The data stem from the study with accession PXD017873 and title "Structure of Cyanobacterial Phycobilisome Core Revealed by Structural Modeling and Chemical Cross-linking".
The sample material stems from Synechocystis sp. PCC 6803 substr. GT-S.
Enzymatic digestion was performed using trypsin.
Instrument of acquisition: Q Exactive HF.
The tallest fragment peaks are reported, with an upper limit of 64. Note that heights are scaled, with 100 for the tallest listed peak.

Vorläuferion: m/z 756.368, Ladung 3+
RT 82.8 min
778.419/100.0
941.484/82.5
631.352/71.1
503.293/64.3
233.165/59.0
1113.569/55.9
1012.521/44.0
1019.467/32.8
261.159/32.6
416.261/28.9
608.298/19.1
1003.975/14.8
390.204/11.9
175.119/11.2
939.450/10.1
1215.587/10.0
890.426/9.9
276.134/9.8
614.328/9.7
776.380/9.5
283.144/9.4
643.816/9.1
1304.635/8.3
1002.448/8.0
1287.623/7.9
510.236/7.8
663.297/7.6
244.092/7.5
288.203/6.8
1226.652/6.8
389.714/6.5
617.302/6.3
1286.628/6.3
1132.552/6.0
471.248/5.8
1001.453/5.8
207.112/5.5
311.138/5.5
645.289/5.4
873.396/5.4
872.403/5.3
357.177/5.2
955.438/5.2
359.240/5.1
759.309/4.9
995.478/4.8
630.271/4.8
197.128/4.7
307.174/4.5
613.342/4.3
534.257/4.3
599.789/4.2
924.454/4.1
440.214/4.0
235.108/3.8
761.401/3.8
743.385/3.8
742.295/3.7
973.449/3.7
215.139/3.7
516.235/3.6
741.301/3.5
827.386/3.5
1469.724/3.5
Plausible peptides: {"FLEGSELNELTAYFQSGALR plus a sodium ion in place of a proton (+21.982 Da), site not determined": "good"}
Protein: Phycobiliprotein ApcE (apcE, Q55544); Position in protein: 34-53; Organism: Synechocystis sp.
Fragment ions: y1 +R (175.119), y2 +L (288.203), y3 +A (359.240), y4 +G (416.261), y5 +S (503.293), y6 +Q (631.352), y7 +F (778.419), y7²⁺ (389.714), y8 +Y (941.484), y8²⁺ (471.248), y9 +A (1012.521), y10 +T (1113.569), y11 +L (1226.652), y17²⁺ (939.450), y18²⁺ +E (1003.975), b2 +FL (261.159), b3 +E (390.204), b5 +GS (534.257), b6 +E (663.297), b7 +L (776.380), b8 +N (890.426), y6-H2O (613.342), y6-NH3 (614.328), y6-H2O²⁺ (307.174), y8-NH3 (924.454), b6-H2O (645.289), b8-NH3 (873.396), a2 (233.165), internal LT-H2O (197.128), internal AY-CO (207.112), internal LT (215.139), internal AY (235.108), internal FQ (276.134), internal YF-CO (283.144), internal YF (311.138), internal ELN (357.177), internal AYFQ (510.236)